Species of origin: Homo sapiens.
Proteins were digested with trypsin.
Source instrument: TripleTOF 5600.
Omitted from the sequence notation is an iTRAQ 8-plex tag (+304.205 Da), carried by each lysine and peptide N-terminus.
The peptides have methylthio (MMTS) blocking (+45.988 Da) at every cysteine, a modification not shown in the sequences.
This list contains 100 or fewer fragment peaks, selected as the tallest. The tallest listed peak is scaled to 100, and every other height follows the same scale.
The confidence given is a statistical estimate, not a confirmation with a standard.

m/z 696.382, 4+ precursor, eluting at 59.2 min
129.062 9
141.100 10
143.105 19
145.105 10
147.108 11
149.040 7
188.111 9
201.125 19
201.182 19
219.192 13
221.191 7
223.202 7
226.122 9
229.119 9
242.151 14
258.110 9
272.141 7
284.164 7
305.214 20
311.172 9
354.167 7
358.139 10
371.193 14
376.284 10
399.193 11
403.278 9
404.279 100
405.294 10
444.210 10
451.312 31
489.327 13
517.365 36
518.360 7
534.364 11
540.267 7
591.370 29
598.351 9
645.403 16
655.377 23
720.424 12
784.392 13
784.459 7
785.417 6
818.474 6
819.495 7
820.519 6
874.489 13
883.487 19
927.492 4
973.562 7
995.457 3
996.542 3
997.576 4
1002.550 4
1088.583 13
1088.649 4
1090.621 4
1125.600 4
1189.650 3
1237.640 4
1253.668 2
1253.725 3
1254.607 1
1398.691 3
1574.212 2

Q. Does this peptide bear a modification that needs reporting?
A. Yes, it is modified: oxidation on M19.

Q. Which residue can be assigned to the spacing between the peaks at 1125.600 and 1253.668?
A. The spacing of 128.068 matches glutamine (Q), whose residue mass is 128.059.

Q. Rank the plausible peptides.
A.
1) VIQGDGVDINTLQEIVEGM[Oxidation]K (99%)

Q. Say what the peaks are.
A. 451.312 -> y1+ +K; 598.351 -> y2+ +M[Oxidation]; 655.377 -> y3+ +G; 883.487 -> y5+ +VE; 1125.600 -> y7+ +EI; 1253.668 -> y8+ +Q; 404.279 -> b1+ +V; 517.365 -> b2+ +I; 874.489 -> b6+; 973.562 -> b7+ +V; 1088.583 -> b8+ +D; 591.370 -> y3-CH4SO+; 376.284 -> a1+; 371.193 -> int LQE; 444.210 -> int DINT; 305.214 -> tag ion

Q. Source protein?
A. Nicotinamide phosphoribosyltransferase (NAMPT, P43490), residues 350 to 369.

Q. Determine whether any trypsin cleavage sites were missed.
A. No, none.

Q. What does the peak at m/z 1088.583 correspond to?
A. That peak, m/z 1088.583, is b8+: the first 8 residues (VIQGDGVD), charge 1+.